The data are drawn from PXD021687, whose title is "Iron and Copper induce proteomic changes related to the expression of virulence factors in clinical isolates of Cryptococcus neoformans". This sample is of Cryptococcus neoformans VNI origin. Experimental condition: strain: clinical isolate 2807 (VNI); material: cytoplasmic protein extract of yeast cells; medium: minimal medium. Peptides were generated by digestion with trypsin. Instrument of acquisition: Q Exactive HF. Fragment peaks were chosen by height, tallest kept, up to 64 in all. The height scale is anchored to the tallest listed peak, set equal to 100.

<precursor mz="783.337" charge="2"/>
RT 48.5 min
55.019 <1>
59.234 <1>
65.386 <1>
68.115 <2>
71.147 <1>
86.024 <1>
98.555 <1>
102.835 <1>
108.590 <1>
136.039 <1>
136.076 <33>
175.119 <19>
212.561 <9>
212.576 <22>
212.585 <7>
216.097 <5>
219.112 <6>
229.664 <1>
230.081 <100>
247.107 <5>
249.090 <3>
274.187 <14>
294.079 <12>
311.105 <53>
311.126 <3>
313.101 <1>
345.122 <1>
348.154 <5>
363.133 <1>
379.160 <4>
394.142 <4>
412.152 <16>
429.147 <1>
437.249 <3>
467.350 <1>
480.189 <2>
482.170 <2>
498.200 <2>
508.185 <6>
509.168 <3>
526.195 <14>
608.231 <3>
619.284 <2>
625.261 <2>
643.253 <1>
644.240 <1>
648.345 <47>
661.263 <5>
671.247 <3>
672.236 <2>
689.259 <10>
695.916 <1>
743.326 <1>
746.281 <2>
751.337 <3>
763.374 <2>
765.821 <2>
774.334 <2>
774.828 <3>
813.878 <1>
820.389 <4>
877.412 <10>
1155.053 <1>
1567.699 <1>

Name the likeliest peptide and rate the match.
* YM(ox)TNYGGDPNYVR [very strong, 99%]

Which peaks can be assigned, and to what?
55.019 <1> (unknown)
59.234 <1> (unknown)
65.386 <1> (unknown)
68.115 <2> (unknown)
71.147 <1> (unknown)
86.024 <1> (unknown)
98.555 <1> (unknown)
102.835 <1> (unknown)
108.590 <1> (unknown)
136.039 <1> (unknown)
136.076 <33> (Imm-Y)
175.119 <19> (y_1)
212.561 <9> (unknown)
212.576 <22> (unknown)
212.585 <7> (unknown)
216.097 <5> (int. TN)
219.112 <6> (unknown)
229.664 <1> (unknown)
230.081 <100> (unknown)
247.107 <5> (b_2-64)
249.090 <3> (int. M(ox)T)
274.187 <14> (y_2)
294.079 <12> (unknown)
311.105 <53> (b_2)
311.126 <3> (unknown)
313.101 <1> (unknown)
345.122 <1> (int. M(ox)TN-18)
348.154 <5> (b_3-64)
363.133 <1> (int. M(ox)TN)
379.160 <4> (int. TNY)
394.142 <4> (b_3-18)
412.152 <16> (b_3)
429.147 <1> (unknown)
437.249 <3> (y_3)
467.350 <1> (unknown)
480.189 <2> (unknown)
482.170 <2> (unknown)
498.200 <2> (a_4)
508.185 <6> (b_4-18)
509.168 <3> (b_4-17)
526.195 <14> (b_4)
608.231 <3> (unknown)
619.284 <2> (y_11-18^2)
625.261 <2> (b_5-64)
643.253 <1> (unknown)
644.240 <1> (unknown)
648.345 <47> (y_5)
661.263 <5> (a_5)
671.247 <3> (b_5-18)
672.236 <2> (b_5-17)
689.259 <10> (b_5)
695.916 <1> (unknown)
743.326 <1> (unknown)
746.281 <2> (b_6)
751.337 <3> (p-64^2)
763.374 <2> (y_6)
765.821 <2> (unknown)
774.334 <2> (p-18^2)
774.828 <3> (p-17^2)
813.878 <1> (unknown)
820.389 <4> (y_7)
877.412 <10> (y_8)
1155.053 <1> (unknown)
1567.699 <1> (unknown)